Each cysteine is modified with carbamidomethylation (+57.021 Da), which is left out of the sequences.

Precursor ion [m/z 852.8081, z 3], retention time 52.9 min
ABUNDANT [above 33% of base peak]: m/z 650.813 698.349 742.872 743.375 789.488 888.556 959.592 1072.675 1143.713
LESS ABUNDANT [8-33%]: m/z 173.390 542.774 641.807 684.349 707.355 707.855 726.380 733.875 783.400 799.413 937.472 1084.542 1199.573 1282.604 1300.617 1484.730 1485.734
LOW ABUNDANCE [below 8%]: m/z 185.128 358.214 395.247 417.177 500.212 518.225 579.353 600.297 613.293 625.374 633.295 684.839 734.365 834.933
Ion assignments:
mz,ion
579.353,y5
789.488,y7
395.247,y7^2
888.556,y8
959.592,y9
1072.675,y10
1143.713,y11
613.293,b7
726.380,b8
783.400,b9
937.472,b11
1084.542,b12
1199.573,b13
1300.617,b14
1484.730,b16
1282.604,b14-H2O
185.128,int LA
358.214,int PLF
417.177,int PGFD
518.225,int PGFDT
1485.734,b16 isotope
Best match: VPGSSANLGPGFDTLALAVPLFLTAK 55%; else PVGSSANLGPGFDTLALAVPLFLTAK 45%
The order of two neighbouring residues is in doubt.

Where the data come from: Taxon: Ferrimicrobium acidiphilum DSM 19497. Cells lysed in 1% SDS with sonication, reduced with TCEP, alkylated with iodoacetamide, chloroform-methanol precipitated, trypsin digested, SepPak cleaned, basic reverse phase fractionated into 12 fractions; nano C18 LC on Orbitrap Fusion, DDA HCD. Experimental condition: run type: fraction series; strain: DSM 19497; material: cells; fraction: basic reverse phase fraction 08. Cleavage enzyme: trypsin. The measurements used Orbitrap Fusion as the mass spectrometer and HCD for fragmentation.